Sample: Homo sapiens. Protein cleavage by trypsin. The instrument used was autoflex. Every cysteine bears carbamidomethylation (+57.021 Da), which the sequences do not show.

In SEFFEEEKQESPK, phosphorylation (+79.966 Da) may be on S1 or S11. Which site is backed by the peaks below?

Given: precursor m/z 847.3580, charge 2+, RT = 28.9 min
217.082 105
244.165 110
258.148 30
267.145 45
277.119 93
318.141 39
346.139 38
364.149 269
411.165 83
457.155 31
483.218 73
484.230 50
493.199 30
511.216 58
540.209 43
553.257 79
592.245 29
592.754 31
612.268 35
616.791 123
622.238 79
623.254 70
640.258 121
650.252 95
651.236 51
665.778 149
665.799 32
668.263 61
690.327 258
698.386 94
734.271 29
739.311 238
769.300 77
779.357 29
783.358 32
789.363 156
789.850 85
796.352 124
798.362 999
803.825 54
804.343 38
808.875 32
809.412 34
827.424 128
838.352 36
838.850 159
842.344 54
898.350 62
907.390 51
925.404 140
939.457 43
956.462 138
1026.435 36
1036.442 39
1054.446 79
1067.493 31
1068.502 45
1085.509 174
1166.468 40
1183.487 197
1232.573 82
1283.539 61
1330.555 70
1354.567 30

S11 carries the modification: SEFFEEEKQES[Phospho]PK. When tested against b3 at 364.149, y11^2 at 739.311 and y9 at 1183.487, the placement at S11 holds and the placement at S1 does not.

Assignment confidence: 99%
Annotated peaks:
- y2, 244.165
- y3, 411.165
- y4, 540.209
- y5, 668.263
- y6, 796.352
- y7, 925.404
- y8, 1054.446
- y9, 1183.487
- y9^2, 592.245
- y10, 1330.555
- y10^2, 665.778
- y11^2, 739.311
- y12^2, 803.825
- b2, 217.082
- b3, 364.149
- b4, 511.216
- b5, 640.258
- b6, 769.300
- b7, 898.350
- b8, 1026.435
- b10, 1283.539
- y5-H2O, 650.252
- y5-NH3, 651.236
- y6-H3PO4, 698.386
- y7-H3PO4, 827.424
- y7-H2O, 907.390
- y8-H3PO4, 956.462
- y8-H2O, 1036.442
- y9-H3PO4, 1085.509
- y9-NH3, 1166.468
- y10-H3PO4, 1232.573
- y10-H3PO4^2, 616.791
- y11-H3PO4^2, 690.327
- b3-H2O, 346.139
- b4-H2O, 493.199
- a5, 612.268
- parent-H3PO4^2, 798.362
- parent-H2O^2, 838.352
- parent-NH3^2, 838.850
- int. EF, 277.119